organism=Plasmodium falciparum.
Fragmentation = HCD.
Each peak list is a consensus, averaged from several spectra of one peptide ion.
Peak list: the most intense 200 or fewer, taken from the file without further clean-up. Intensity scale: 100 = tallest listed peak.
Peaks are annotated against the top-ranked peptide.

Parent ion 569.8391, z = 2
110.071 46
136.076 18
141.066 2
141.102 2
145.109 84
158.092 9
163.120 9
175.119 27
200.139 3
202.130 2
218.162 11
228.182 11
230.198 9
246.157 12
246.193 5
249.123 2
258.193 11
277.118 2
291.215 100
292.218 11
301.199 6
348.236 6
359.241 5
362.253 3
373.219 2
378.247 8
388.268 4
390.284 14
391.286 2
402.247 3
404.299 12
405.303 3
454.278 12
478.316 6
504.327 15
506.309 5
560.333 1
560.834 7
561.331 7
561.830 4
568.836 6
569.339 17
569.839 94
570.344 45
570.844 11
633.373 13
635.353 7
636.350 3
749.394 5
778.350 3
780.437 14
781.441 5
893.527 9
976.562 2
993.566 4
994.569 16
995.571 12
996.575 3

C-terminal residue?
K (lysine).

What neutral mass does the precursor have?
Using (m/z − 1.00728) × 2, the mass is 1137.664 Da.

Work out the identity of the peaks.
y1 291.215, prec(2+) 569.839, tag ion 145.109, prec(2+) M+1 570.344, y3 504.327, y2 390.284, y5 780.437, y4 633.373, b1 246.157, prec(2+) M+2 570.844, a1 218.162, y1 M+1 292.218, y6 893.527, prec-NH3(2+) 561.331, b4 635.353, prec-H2O(2+) 560.834, a3 478.316, b5 749.394, b3 506.309, b2 359.241, y5 M+1 781.441, prec-NH3(2+) M+1 561.830, b4 M+1 636.350, FE internal 277.118, y2 M+1 391.286, FE-CO internal 249.123

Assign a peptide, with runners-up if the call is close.
[+144.1021]-TLFENVK[+144.1021]
Confidence in the match: near certain